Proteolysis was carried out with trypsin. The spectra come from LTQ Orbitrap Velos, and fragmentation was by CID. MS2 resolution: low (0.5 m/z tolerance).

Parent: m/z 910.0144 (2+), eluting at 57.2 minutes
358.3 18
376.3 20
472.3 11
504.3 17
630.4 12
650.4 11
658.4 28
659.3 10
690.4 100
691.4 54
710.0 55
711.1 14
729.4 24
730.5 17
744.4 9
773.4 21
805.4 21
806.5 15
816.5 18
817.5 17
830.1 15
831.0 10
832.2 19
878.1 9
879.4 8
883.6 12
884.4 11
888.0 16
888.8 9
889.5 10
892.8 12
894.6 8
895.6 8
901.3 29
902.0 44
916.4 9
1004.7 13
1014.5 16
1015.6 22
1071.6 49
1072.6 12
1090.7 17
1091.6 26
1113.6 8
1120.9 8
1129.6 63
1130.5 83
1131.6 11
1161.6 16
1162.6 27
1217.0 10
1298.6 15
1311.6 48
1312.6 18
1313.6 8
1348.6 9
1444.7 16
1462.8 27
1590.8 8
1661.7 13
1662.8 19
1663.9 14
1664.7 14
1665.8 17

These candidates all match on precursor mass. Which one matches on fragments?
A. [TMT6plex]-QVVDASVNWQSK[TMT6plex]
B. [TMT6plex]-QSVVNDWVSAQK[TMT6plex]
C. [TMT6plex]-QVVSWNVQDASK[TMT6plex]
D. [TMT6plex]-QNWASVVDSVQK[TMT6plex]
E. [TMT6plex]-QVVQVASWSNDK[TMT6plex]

[TMT6plex]-QNWASVVDSVQK[TMT6plex] (D).

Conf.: 99%
Interpreted peaks: 376.3 -> y1, 504.3 -> y2, 690.4 -> y4, 805.4 -> y5, 1090.7 -> y8, 1161.6 -> y9, 358.3 -> b1, 472.3 -> b2, 658.4 -> b3, 729.4 -> b4, 816.5 -> b5, 1014.5 -> b7, 1129.6 -> b8, 1444.7 -> y11-NH3, 1298.6 -> b10-NH3, 630.4 -> a3, 902.0 -> p-NH3++, 659.3 -> b3 isotope, 691.4 -> y4 isotope